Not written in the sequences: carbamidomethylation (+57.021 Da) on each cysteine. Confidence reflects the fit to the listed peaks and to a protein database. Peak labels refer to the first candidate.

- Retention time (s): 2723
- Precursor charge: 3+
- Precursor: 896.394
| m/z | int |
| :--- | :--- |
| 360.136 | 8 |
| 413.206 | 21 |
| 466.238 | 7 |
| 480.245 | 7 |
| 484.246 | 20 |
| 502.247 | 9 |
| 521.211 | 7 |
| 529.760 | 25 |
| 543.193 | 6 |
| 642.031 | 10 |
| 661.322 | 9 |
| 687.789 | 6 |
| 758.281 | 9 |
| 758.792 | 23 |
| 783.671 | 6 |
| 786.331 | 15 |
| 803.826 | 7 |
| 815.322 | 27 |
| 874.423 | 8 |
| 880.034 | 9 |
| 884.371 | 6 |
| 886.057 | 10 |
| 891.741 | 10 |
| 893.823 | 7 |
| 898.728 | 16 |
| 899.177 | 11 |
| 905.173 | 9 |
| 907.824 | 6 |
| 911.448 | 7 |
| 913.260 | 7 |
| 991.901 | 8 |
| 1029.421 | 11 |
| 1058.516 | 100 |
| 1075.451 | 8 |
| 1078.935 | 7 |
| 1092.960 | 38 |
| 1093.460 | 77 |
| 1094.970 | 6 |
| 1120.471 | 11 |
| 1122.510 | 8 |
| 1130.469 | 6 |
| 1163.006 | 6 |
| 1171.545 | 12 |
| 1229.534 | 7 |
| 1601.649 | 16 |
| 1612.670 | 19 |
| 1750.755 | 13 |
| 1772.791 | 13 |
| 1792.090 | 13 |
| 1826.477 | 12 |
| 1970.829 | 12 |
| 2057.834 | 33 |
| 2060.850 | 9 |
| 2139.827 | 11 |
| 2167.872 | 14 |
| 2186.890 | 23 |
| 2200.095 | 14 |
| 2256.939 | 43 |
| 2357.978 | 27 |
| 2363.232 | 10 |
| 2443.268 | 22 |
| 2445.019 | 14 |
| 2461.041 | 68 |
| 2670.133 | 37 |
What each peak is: 413.206 = b4-H2O, 484.246 = b5-H2O, 502.247 = b5, 529.760 = y10++, 661.322 = y6, 874.423 = y8, 1029.421 = y19++, 1058.516 = y10, 1093.460 = y21++, 1120.471 = y22-NH3++, 1612.670 = b16-NH3, 1970.829 = y18, 2057.834 = y19, 2167.872 = y21-H2O, 2256.939 = y22, 2357.978 = y23
Leading candidate: DLTTAGASASDIM(+15.99)NNIPSVNVDQDGK with a calcium ion in place of two protons (+37.947 Da) (unlocalised)
Assignment confidence: 0.40

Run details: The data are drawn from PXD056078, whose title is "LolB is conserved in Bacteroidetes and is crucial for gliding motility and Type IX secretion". Biological source: Flavobacterium johnsoniae. The protease here was trypsin. Spectra from timsTOF Pro.